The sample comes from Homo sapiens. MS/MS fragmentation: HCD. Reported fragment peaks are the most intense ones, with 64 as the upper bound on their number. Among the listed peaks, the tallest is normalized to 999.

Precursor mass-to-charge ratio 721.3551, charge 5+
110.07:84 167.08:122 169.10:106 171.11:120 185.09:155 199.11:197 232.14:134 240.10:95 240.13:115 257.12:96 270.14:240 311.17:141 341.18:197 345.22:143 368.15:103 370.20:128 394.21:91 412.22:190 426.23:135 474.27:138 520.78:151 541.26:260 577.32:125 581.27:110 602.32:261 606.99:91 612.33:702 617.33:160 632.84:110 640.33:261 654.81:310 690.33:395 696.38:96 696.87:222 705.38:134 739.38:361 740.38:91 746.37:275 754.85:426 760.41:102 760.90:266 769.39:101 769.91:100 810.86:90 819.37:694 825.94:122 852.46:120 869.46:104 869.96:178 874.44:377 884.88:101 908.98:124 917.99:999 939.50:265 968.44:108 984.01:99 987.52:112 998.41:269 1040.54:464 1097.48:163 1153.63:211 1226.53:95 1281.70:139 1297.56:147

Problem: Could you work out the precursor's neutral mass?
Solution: Result 3601.739 Da; calc: (m/z − 1.00728) × 5.

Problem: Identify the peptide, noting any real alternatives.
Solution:
1. [+42.0106]-TPAAAEVPREDSNAGEMPSLQQQITSLHQELGR, 99%

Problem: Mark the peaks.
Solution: 232.14 (y2 +GR) | 345.22 (y3 +L) | 474.27 (y4 +E) | 602.32 (y5 +Q) | 739.38 (y6 +H) | 370.20 (y6++) | 852.46 (y7 +L) | 939.50 (y8 +S) | 1040.54 (y9 +T) | 520.78 (y9++) | 1153.63 (y10 +I) | 577.32 (y10++) | 1281.70 (y11 +Q) | 705.38 (y12++ +Q) | 825.94 (y14++ +LQ) | 869.46 (y15++ +S) | 917.99 (y16++ +P) | 612.33 (y16+++) | 754.85 (b15++) | 819.37 (b16++ +E) | 884.88 (b17++ +M) | 632.84 (y11-NH3++) | 696.38 (y12-H2O++) | 696.87 (y12-NH3++) | 760.41 (y13-H2O++) | 760.90 (y13-NH3++) | 908.98 (y16-H2O++) | 810.86 (b16-NH3++) | 167.08 (PS-H2O internal) | 169.10 (PA internal) | 171.11 (LG internal) | 185.09 (PS internal) | 240.13 (PAA internal) | 257.12 (QQ internal) | 311.17 (PAAA internal) | 426.23 (PSLQ internal) | 110.07 (imm(H)) | 869.96 (y15++ M+1)

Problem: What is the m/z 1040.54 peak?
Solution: m/z 1040.54 is identified as y9, representing the last 9 residues (TSLHQELGR), charge 1+.

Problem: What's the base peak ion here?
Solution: m/z 917.99 is y16++: the last 16 residues (PSLQQQITSLHQELGR), charge 2+.

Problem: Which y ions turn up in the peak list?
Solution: y2, y3, y4, y5, y6, y7, y8, y9, y10, y11, y12, y14, y15 and y16.